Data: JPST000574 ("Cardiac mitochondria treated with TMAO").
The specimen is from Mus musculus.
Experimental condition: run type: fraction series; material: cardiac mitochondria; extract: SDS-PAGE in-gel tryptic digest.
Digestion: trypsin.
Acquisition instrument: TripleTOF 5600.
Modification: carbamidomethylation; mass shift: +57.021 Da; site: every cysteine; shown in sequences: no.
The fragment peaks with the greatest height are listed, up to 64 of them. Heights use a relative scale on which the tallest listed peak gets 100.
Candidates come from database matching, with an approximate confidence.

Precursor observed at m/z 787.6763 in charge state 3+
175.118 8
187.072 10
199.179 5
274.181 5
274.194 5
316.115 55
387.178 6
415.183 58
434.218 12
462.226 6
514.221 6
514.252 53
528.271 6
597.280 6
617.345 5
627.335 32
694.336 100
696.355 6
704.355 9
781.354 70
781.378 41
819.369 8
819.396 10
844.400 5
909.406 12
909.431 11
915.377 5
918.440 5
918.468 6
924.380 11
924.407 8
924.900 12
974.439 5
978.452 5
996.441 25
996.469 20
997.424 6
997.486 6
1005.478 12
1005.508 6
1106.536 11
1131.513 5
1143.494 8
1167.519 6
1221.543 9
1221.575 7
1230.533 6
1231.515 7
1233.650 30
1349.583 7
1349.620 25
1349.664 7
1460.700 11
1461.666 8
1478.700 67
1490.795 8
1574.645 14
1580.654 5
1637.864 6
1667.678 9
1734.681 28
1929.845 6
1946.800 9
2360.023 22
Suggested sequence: DAEVVLCGGTESM[+15.9949]SQSPYCVR
Assignment confidence: 0.99
Modified residues: oxidation on M13; Chemical formula: C95H153N27O37S3; Theoretical neutral mass: 2360.0083 Da; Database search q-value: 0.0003; Source protein: 3-ketoacyl-CoA thiolase, mitochondrial (Acaa2, Q8BWT1); Residues: 110-130; Taxon: Mus musculus
Ions assigned: y1 175.118 | y3 434.218 | y4 597.280 | y5 694.336 | y6 781.378 | y7 909.431 | y8 996.469 | y9 1143.494 | y10 1230.533 | y14 1574.645 | y15 1734.681 | y16++ 924.380 | b2 187.072 | b3 316.115 | b4 415.183 | b5 514.252 | b6 627.335 | b8 844.400 | b11 1131.513 | b15 1580.654 | b16 1667.678 | y8-H2O 978.452 | y16-H2O++ 915.377 | y17-NH3 1929.845